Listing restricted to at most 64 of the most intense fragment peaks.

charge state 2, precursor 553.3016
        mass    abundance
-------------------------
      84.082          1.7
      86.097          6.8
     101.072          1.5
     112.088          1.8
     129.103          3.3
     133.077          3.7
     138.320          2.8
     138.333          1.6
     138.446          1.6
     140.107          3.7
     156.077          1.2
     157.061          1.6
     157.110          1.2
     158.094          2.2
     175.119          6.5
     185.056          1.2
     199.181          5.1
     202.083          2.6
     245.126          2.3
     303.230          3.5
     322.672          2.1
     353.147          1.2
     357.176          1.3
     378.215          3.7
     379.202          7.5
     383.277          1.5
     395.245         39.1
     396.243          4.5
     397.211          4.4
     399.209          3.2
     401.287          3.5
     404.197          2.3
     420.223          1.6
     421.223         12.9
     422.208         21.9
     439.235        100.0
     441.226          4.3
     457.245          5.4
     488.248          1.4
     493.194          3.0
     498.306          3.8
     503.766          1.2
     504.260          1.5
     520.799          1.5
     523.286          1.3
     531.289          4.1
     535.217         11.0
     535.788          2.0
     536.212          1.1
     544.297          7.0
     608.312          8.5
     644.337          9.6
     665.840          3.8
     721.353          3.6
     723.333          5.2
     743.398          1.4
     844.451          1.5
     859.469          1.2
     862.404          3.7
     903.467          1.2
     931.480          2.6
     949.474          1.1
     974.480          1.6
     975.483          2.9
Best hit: ILRDTSGTSR
Estimated probability: 99%
Monoisotopic mass: 1104.5887 Da; Precursor mass error: -0.1 ppm; Share of listed intensity explained: 18%; From protein: RNA-binding motif, single-stranded-interacting protein 2 (RBMS2, Q15434); Protein positions: 166-175; Measured neutral mass: 1104.589 Da
Peak annotations: 175.12 (y1) | 420.22 (y4) | 723.33 (y7) | 383.28 (b3) | 498.31 (b4) | 743.40 (b7) | 844.45 (b8) | 931.48 (b9) | 157.11 (y1-H2O) | 158.09 (y1-NH3) | 245.13 (y2-NH3) | 862.40 (y8-NH3) | 975.48 (y9-NH3) | 488.25 (y9-NH3(2+)) | 457.25 (b9-H2O(2+)) | 199.18 (a2) | 544.30 (parent-H2O(2+)) | 86.10 (immonium L/I) | 112.09 (immonium R-NH3)

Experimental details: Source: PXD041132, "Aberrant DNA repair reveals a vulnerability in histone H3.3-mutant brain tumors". The specimen is from Homo sapiens. Experimental condition: strain: U2OS; material: cells (histone gel bands from total extract). Proteins were cut into peptides with trypsin. Tandem mass spectra were obtained on Q Exactive HF by means of HCD fragmentation.